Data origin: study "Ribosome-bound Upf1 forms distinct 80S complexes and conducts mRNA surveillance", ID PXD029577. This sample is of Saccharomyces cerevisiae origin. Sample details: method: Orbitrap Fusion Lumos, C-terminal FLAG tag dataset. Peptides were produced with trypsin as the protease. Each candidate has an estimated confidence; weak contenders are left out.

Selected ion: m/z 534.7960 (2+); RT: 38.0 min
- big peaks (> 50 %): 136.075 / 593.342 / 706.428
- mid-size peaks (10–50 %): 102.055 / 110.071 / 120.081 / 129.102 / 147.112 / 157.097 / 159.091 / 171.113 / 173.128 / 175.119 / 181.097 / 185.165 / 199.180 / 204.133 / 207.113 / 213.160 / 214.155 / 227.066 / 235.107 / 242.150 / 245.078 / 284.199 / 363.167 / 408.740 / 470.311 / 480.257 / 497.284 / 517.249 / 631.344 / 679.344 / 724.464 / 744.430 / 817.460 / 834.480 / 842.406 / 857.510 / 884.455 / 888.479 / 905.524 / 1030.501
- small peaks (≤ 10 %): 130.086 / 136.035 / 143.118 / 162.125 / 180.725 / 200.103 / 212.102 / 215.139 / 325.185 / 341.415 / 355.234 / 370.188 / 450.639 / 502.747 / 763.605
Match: YAQIITFGR
Certainty: confident
PTMs: none
Elemental formula: C50H77N13O13
Bonds covered: 6 of 8
From protein: Cell wall assembly regulator SMI1 (SMI1, P32566)
Position in protein: 261-269
Neutral mass: 1067.577 Da
Order not fixed by the main ion series: T6-G8
Fragment assignments: imm(F) 120.081, imm(Y) 136.075, y1 175.119, internal AQ 200.103, a2 207.113, internal QI-28 214.155, internal IT 215.139, b2 235.107, internal QI 242.150, internal QII 355.234, b3 363.167, y7-18(2+) 408.740, y4 480.257, y5 593.342, y6 706.428, y7-17 817.460, y7 834.480, y8 905.524